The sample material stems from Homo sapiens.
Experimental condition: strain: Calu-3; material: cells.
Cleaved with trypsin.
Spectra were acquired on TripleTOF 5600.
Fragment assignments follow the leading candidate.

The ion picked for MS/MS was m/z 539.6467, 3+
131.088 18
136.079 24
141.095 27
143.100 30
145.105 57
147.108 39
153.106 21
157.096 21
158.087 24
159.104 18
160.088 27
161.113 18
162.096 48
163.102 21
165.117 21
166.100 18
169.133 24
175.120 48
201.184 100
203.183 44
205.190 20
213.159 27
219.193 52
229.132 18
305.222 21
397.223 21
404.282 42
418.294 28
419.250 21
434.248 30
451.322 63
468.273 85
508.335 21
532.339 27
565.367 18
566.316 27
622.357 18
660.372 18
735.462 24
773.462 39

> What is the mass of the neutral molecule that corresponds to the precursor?
First m/z − 1.00728, then × 3: 1615.918 Da.

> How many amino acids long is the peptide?
Length: 9 residues.

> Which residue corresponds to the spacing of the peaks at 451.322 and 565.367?
With a residue mass of 114.043, asparagine (N) matches the gap of 114.045.

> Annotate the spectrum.
mz,ion
451.322,y1
565.367,y2
735.462,y4
468.273,b1
136.079,immonium Y

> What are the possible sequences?
[+304.2054]-YPM[+15.9949]AVGLNK[+304.2054]
How sure: strong

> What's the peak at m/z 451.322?
The peak at m/z 451.322 is the ion y1, which here means the last residue (K), charge 1+.

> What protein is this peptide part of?
Large ribosomal subunit protein eL36 (RPL36, Q9Y3U8), residues 5 to 13.